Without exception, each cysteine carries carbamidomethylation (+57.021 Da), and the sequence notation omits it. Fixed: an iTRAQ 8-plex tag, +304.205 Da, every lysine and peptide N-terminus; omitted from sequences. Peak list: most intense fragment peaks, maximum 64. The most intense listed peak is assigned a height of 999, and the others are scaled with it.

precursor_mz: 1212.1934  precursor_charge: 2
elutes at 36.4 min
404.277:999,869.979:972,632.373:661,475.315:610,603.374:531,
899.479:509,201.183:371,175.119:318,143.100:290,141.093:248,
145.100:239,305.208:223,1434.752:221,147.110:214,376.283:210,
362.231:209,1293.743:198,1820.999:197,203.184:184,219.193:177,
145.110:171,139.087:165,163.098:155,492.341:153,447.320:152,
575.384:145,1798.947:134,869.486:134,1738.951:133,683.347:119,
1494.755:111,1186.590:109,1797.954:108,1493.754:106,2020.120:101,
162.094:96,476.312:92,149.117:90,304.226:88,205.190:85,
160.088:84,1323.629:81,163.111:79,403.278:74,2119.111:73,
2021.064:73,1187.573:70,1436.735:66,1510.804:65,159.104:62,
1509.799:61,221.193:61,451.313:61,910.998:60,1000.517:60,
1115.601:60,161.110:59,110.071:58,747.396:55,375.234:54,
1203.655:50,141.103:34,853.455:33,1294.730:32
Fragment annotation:
175.12	y1
375.23	y3
376.28	a1
404.28	b1
447.32	a2
475.32	b2
575.38	a3
603.37	b3
632.37	y6
747.40	y7
911.00	y14++
1203.66	p-NH3++
1293.74	y9
1509.80	y11
1510.80	y11 iso1
1821.00	y14
2020.12	y16
Match: VAQPTITDNKDGTVTVR
Reliability: firm
Competing matches: none close
Modified residues: only the fixed ones; Elemental formula: C90[13C]14H179N29[15N]2O34; Theoretical neutral mass: 2422.3641 Da; Error: +3.4 ppm; Intensity explained: 39%; Backbone bonds with an ion: 9 of 16; Protein match: Filamin-A (FLNA, P21333); Location: 1815-1831; Organism: Homo sapiens; Neutral mass: 2422.372 Da; Residues whose order the peaks leave open: P4-I6, T7-D8, N9-K10, G12-V14, T15-V16

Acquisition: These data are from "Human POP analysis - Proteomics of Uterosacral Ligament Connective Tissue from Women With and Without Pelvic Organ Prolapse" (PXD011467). The analysed material came from Homo sapiens. Sample conditions: material: uterosacral ligament connective tissue. Digestion of the proteins employed trypsin. Recorded on Q Exactive.